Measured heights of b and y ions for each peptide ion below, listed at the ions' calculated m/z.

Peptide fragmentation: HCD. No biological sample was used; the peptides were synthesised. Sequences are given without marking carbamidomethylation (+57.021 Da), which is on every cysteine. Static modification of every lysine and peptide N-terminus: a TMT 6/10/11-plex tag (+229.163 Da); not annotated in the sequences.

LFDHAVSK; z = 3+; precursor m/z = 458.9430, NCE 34
* moz = 343.254; h = 5; annotation = b(1)
* moz = 371.708; h = 100; annotation = b(4)^2
* moz = 376.276; h = 16; annotation = y(1)
* moz = 385.740; h = 4; annotation = y(5)^2
* moz = 407.226; h = 24; annotation = b(5)^2
* moz = 456.761; h = 3; annotation = b(6)^2
* moz = 463.308; h = 75; annotation = y(2)
* moz = 490.323; h = 6; annotation = b(2)
* moz = 562.376; h = 54; annotation = y(3)
* moz = 605.350; h = 98; annotation = b(3)
* moz = 633.413; h = 24; annotation = y(4)
* moz = 742.409; h = 6; annotation = b(4)
* moz = 813.446; h = 2; annotation = b(5)

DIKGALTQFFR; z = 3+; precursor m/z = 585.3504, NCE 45
* moz = 175.119; h = 83; annotation = y(1)
* moz = 322.187; h = 14; annotation = y(2)
* moz = 345.197; h = 100; annotation = b(1)
* moz = 408.273; h = 11; annotation = b(3)^2
* moz = 436.784; h = 37; annotation = b(4)^2
* moz = 469.256; h = 12; annotation = y(3)
* moz = 470.256; h = 5; annotation = y(8)^2
* moz = 472.302; h = 87; annotation = b(5)^2
* moz = 528.845; h = 47; annotation = b(6)^2
* moz = 579.368; h = 30; annotation = b(7)^2
* moz = 597.314; h = 10; annotation = y(4)
* moz = 643.398; h = 24; annotation = b(8)^2
* moz = 648.885; h = 5; annotation = y(9)^2
* moz = 698.362; h = 15; annotation = y(5)
* moz = 705.427; h = 16; annotation = y(10)^2
* moz = 790.466; h = 7; annotation = b(10)^2
* moz = 811.446; h = 10; annotation = y(6)
* moz = 815.539; h = 3; annotation = b(3)
* moz = 872.561; h = 6; annotation = b(4)
* moz = 882.483; h = 10; annotation = y(7)
* moz = 939.505; h = 32; annotation = y(8)
* moz = 943.598; h = 6; annotation = b(5)
* moz = 1056.682; h = 5; annotation = b(6)
* moz = 1157.729; h = 2; annotation = b(7)
* moz = 1296.763; h = 1; annotation = y(9)

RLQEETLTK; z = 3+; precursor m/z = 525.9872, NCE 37
* moz = 193.639; h = 6; annotation = b(1)^2
* moz = 314.211; h = 12; annotation = b(3)^2
* moz = 376.276; h = 53; annotation = y(1)
* moz = 378.732; h = 18; annotation = b(4)^2
* moz = 443.253; h = 41; annotation = b(5)^2
* moz = 477.323; h = 100; annotation = y(2)
* moz = 493.777; h = 29; annotation = b(6)^2
* moz = 550.319; h = 18; annotation = b(7)^2
* moz = 590.407; h = 29; annotation = y(3)
* moz = 600.843; h = 12; annotation = b(8)^2
* moz = 691.455; h = 29; annotation = y(4)
* moz = 820.498; h = 18; annotation = y(5)
* moz = 885.499; h = 6; annotation = b(5)
* moz = 986.547; h = 12; annotation = b(6)

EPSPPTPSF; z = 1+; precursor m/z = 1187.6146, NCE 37
* moz = 253.118; h = 5; annotation = y(2)
* moz = 350.171; h = 37; annotation = y(3)
* moz = 359.213; h = 70; annotation = b(1)
* moz = 451.219; h = 6; annotation = y(4)
* moz = 456.266; h = 17; annotation = b(2)
* moz = 543.298; h = 42; annotation = b(3)
* moz = 548.271; h = 8; annotation = y(5)
* moz = 640.350; h = 3; annotation = b(4)
* moz = 645.324; h = 100; annotation = y(6)
* moz = 732.356; h = 1; annotation = y(7)
* moz = 737.403; h = 3; annotation = b(5)
* moz = 829.409; h = 2; annotation = y(8)
* moz = 838.451; h = 8; annotation = b(6)

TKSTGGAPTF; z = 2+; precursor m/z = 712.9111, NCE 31
* moz = 166.086; h = 3; annotation = y(1)
* moz = 267.134; h = 14; annotation = y(2)
* moz = 331.218; h = 3; annotation = b(1)
* moz = 364.187; h = 45; annotation = y(3)
* moz = 435.224; h = 3; annotation = y(4)
* moz = 467.292; h = 4; annotation = b(5)^2
* moz = 495.803; h = 27; annotation = b(6)^2
* moz = 531.321; h = 100; annotation = b(7)^2
* moz = 579.848; h = 16; annotation = b(8)^2
* moz = 630.372; h = 48; annotation = b(9)^2
* moz = 688.476; h = 4; annotation = b(2)
* moz = 775.508; h = 3; annotation = b(3)
* moz = 876.555; h = 6; annotation = b(4)
* moz = 933.577; h = 6; annotation = b(5)
* moz = 990.598; h = 26; annotation = b(6)
* moz = 1061.635; h = 72; annotation = b(7)
* moz = 1094.604; h = 3; annotation = y(9)

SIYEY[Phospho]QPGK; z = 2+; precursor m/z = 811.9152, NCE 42
* moz = 317.202; h = 99; annotation = b(1)
* moz = 376.276; h = 33; annotation = y(1)
* moz = 430.286; h = 53; annotation = b(2)
* moz = 433.297; h = 14; annotation = y(2)
* moz = 530.350; h = 100; annotation = y(3)
* moz = 593.350; h = 24; annotation = b(3)
* moz = 658.409; h = 5; annotation = y(4)
* moz = 722.392; h = 33; annotation = b(4)
* moz = 901.438; h = 3; annotation = y(5)
* moz = 965.422; h = 9; annotation = b(5)
* moz = 1030.481; h = 1; annotation = y(6)
* moz = 1093.480; h = 7; annotation = b(6)
* moz = 1193.544; h = 2; annotation = y(7)

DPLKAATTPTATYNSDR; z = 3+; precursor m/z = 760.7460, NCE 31
* moz = 175.119; h = 37; annotation = y(1)
* moz = 345.197; h = 58; annotation = b(1)
* moz = 377.178; h = 2; annotation = y(3)
* moz = 456.800; h = 15; annotation = b(4)^2
* moz = 491.221; h = 2; annotation = y(4)
* moz = 492.318; h = 18; annotation = b(5)^2
* moz = 512.738; h = 11; annotation = y(9)^2
* moz = 527.837; h = 35; annotation = b(6)^2
* moz = 555.334; h = 3; annotation = b(3)
* moz = 563.262; h = 1; annotation = y(10)^2
* moz = 578.361; h = 36; annotation = b(7)^2
* moz = 628.884; h = 63; annotation = b(8)^2
* moz = 654.284; h = 4; annotation = y(5)
* moz = 727.935; h = 9; annotation = b(10)^2
* moz = 763.453; h = 10; annotation = b(11)^2
* moz = 813.977; h = 13; annotation = b(12)^2
* moz = 826.369; h = 5; annotation = y(7)
* moz = 863.452; h = 5; annotation = y(14)^2
* moz = 895.509; h = 3; annotation = b(13)^2
* moz = 912.592; h = 2; annotation = b(4)
* moz = 919.994; h = 2; annotation = y(15)^2
* moz = 927.417; h = 5; annotation = y(8)
* moz = 952.530; h = 7; annotation = b(14)^2
* moz = 968.521; h = 100; annotation = y(16)^2
* moz = 996.046; h = 2; annotation = b(15)^2
* moz = 1024.469; h = 56; annotation = y(9)
* moz = 1053.560; h = 34; annotation = b(16)^2
* moz = 1125.517; h = 14; annotation = y(10)
* moz = 1155.714; h = 2; annotation = b(7)
* moz = 1226.565; h = 18; annotation = y(11)
* moz = 1256.761; h = 6; annotation = b(8)
* moz = 1297.602; h = 9; annotation = y(12)
* moz = 1368.639; h = 8; annotation = y(13)

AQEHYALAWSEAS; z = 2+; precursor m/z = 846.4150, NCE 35
* moz = 106.050; h = 1; annotation = y(1)
* moz = 177.087; h = 2; annotation = y(2)
* moz = 301.207; h = 2; annotation = b(1)
* moz = 429.266; h = 4; annotation = b(2)
* moz = 465.238; h = 100; annotation = b(6)^2
* moz = 521.780; h = 34; annotation = b(7)^2
* moz = 557.298; h = 18; annotation = b(8)^2
* moz = 558.308; h = 16; annotation = b(3)
* moz = 693.854; h = 3; annotation = b(10)^2
* moz = 695.367; h = 20; annotation = b(4)
* moz = 858.431; h = 8; annotation = b(5)
* moz = 929.468; h = 9; annotation = b(6)
* moz = 1042.552; h = 6; annotation = b(7)
* moz = 1113.589; h = 4; annotation = b(8)